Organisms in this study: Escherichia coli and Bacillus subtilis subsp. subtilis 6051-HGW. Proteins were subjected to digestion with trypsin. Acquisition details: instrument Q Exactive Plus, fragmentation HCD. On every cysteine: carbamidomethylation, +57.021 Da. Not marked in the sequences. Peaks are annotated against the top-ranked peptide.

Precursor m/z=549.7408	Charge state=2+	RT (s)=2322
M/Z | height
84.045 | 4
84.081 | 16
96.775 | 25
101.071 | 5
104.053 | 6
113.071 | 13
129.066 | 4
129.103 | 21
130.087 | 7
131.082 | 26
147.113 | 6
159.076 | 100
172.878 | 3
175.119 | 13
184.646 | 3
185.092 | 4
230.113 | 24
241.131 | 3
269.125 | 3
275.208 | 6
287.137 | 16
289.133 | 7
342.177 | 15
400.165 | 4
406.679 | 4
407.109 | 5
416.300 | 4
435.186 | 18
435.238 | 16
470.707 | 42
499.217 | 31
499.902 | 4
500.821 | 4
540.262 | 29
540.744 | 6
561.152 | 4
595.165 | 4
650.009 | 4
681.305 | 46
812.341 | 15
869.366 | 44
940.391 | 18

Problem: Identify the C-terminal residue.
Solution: That is lysine (K).

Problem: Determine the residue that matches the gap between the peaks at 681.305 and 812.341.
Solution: It works out to 131.036, which fits methionine (M) (residue mass 131.040).

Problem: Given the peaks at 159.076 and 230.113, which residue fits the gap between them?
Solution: The residue mass of alanine (A) is 71.037, which matches the gap of 71.037.

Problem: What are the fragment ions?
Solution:
147.113,y1+ +K
275.208,y2+ +K
435.238,y3+ +C
681.305,y5+ +MD
812.341,y6+ +M
406.679,y6++
869.366,y7+ +G
435.186,y7++
470.707,y8++ +A
499.217,y9++ +G
159.076,b2+ +TG
230.113,b3+ +A
287.137,b4+ +G
129.103,y1-H2O+
130.087,y1-NH3+
269.125,b4-H2O+
400.165,b5-H2O+
131.082,a2+
101.071,internal-GA-CO
129.066,internal-GA
289.133,internal-CK
407.109,internal-MDC
84.081,imm K-NH3
104.053,imm M

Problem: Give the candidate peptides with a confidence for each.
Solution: TGAGMMDCKK
Confidence: almost certain, 99%

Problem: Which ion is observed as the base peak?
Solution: Ion b2+ is the peak at m/z 159.076: the first 2 residues (TG), charge 1+.